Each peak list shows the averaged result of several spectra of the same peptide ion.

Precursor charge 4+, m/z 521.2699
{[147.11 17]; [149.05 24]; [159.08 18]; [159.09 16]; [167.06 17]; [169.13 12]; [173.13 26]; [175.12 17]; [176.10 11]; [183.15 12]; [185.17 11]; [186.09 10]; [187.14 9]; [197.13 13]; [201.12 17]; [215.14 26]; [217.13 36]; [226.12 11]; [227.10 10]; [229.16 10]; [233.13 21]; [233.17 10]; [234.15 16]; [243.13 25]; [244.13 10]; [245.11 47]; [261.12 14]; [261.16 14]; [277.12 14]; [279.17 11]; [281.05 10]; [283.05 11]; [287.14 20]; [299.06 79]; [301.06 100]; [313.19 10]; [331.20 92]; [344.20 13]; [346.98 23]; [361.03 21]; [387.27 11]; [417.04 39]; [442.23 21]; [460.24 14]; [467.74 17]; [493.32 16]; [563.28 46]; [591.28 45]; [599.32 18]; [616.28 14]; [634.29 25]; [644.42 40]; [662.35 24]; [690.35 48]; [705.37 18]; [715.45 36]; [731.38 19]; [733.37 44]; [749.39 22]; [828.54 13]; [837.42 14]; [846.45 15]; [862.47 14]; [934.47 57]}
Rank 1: KFTGEVSLTGQPFVMEPSK
Assignment confidence: 99%
Calculated monoisotopic mass: 2081.0503 Da
Explained intensity: 34%
Protein match: Elongation factor Ts (tsf, P0A6P1)
Position in protein: 222-240
Organism: Escherichia coli
Assignments: 147.11 is y1; 234.15 is y2; 287.14 is y5-H2O(2+); 313.19 is y3-H2O; 331.20 is y3; 344.20 is int(PFV); 442.23 is y4-H2O; 460.24 is y4; 467.74 is y8(2+); 563.28 is b5; 591.28 is y5; 662.35 is b6; 690.35 is y6; 731.38 is b7-H2O; 749.39 is b7; 837.42 is y7; 862.47 is b8; 934.47 is y8

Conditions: This one is from Escherichia coli. The technique used to fragment the peptides was HCD.